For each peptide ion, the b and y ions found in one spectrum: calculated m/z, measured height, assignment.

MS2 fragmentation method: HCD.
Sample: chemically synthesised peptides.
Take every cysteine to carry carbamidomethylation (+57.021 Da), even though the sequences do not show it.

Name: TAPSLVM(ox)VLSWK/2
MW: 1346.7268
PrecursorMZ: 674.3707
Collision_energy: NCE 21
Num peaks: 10
173.09 3 b(2)
420.22 5 y(3)
588.33 100 y(10)++
623.85 1 y(11)++
779.41 2 y(6)
878.48 3 y(7)
928.52 3 b(9)
991.56 1 y(8)
1078.60 1 y(9)
1175.65 5 y(10)

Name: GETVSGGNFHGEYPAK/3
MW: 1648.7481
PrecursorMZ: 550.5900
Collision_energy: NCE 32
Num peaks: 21
147.11 14 y(1)
187.07 29 b(2)
218.15 5 y(2)
288.12 18 b(3)
315.20 26 y(3)
401.20 5 y(7)++
474.73 3 y(8)++
478.27 11 y(4)
531.75 2 y(9)++
560.26 6 y(10)++
588.78 23 y(11)++
607.31 1 y(5)
632.29 100 y(12)++
664.33 23 y(6)
681.83 14 y(13)++
732.35 9 y(14)++
801.39 14 y(7)
948.46 4 y(8)
986.43 1 b(10)
1176.54 2 y(11)
1263.58 8 y(12)

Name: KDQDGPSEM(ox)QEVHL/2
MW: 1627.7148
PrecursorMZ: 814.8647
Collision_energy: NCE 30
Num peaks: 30
244.13 11 b(2)
269.16 100 y(2)
368.23 17 y(3)
372.19 9 b(3)
487.21 59 b(4)
497.27 6 y(4)
543.25 2 y(9)++
544.24 7 b(5)
566.73 3 b(10)++
571.76 2 y(10)++
625.33 3 y(5)
631.25 6 b(11)++
641.29 1 b(6)
693.30 4 y(12)++
728.32 3 b(7)
749.32 32 b(13)++
750.82 2 y(13)++
772.37 9 y(6)
857.36 9 b(8)
901.41 3 y(7)
988.44 3 y(8)
1004.40 3 b(9)
1085.49 9 y(9)
1132.46 3 b(10)
1142.51 25 y(10)
1257.54 5 y(11)
1261.50 8 b(11)
1360.57 15 b(12)
1385.60 1 y(12)
1500.63 2 y(13)

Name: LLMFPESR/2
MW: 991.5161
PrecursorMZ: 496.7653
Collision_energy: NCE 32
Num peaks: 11
175.12 5 y(1)
227.18 50 b(2)
244.63 7 y(4)++
262.15 6 y(2)
318.16 3 y(5)++
358.22 7 b(3)
391.19 2 y(3)
488.25 66 y(4)
635.31 49 y(5)
766.36 100 y(6)
879.44 12 y(7)

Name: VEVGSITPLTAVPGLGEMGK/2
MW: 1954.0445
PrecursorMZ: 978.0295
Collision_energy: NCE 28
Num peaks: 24
147.11 1 y(1)
204.13 2 y(2)
229.12 15 b(2)
328.19 2 b(3)
385.21 5 b(4)
464.22 1 y(4)
472.24 6 b(5)
521.24 7 y(5)
585.32 6 b(6)
634.32 1 y(6)
635.35 5 y(13)++
685.87 4 y(14)++
686.37 14 b(7)
691.34 2 y(7)
788.40 100 y(8)
863.97 4 y(18)++
887.47 15 y(9)
958.50 9 y(10)
1059.55 10 y(11)
1068.59 2 b(11)
1172.63 2 y(12)
1269.69 76 y(13)
1370.73 32 y(14)
1483.82 5 y(15)

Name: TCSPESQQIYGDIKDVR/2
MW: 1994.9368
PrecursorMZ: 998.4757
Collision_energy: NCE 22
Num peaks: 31
175.12 17 y(1)
262.09 7 b(2)
274.19 100 y(2)
349.12 7 b(3)
389.21 13 y(3)
517.31 10 y(4)
575.21 8 b(5)
630.39 34 y(5)
711.37 2 y(12)++
745.42 4 y(6)
790.30 6 b(7)
802.44 21 y(7)
824.42 74 y(14)++
867.94 61 y(15)++
918.36 9 b(8)
947.95 4 y(16)++
965.51 34 y(8)
1031.45 20 b(9)
1078.59 15 y(9)
1194.51 9 b(10)
1206.65 13 y(10)
1251.53 2 b(11)
1334.71 6 y(11)
1366.56 18 b(12)
1421.74 10 y(12)
1479.64 5 b(13)
1607.74 3 b(14)
1647.83 6 y(14)
1722.76 39 b(15)
1734.87 4 y(15)
1821.83 9 b(16)

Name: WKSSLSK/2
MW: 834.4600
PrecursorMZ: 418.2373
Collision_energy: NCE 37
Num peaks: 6
147.11 45 y(1)
234.14 100 y(2)
347.23 20 y(3)
434.26 21 y(4)
521.29 98 y(5)
649.39 42 y(6)

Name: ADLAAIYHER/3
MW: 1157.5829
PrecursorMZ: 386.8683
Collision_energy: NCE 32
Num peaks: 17
175.12 28 y(1)
187.07 18 b(2)
221.11 11 y(3)++
300.16 18 b(3)
302.65 21 y(4)++
304.16 14 y(2)
359.19 14 y(5)++
371.19 4 b(4)
394.71 14 y(6)++
430.22 8 y(7)++
441.22 42 y(3)
442.23 10 b(5)
604.28 100 y(4)
717.37 37 y(5)
718.38 13 b(7)
788.40 44 y(6)
859.44 29 y(7)

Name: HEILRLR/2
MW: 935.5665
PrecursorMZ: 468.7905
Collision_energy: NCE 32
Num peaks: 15
175.12 69 y(1)
267.11 100 b(2)
288.20 16 y(2)
325.19 4 b(5)++
335.74 47 y(5)++
380.19 19 b(3)
381.73 2 b(6)++
400.26 20 y(6)++
444.30 8 y(3)
493.28 7 b(4)
557.39 22 y(4)
649.38 27 b(5)
670.47 64 y(5)
762.46 16 b(6)
799.51 49 y(6)

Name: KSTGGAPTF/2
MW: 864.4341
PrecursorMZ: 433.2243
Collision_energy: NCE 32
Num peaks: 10
166.09 99 y(1)
216.13 3 b(2)
267.13 15 y(2)
300.16 1 b(7)++
317.18 3 b(3)
364.19 9 y(3)
431.22 5 b(5)
502.26 100 b(6)
599.31 7 b(7)
700.36 39 b(8)

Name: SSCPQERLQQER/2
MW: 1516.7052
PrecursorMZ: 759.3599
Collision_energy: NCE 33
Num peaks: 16
175.07 5 b(2)
175.12 100 y(1)
304.16 12 y(2)
335.10 15 b(3)
415.24 34 y(6)++
432.22 13 y(3)
560.28 19 y(4)
592.31 35 y(9)++
672.33 16 y(10)++
673.36 31 y(5)
829.46 6 y(6)
845.36 16 b(7)
958.44 5 b(8)
1086.50 22 b(9)
1214.56 17 b(10)
1343.60 48 b(11)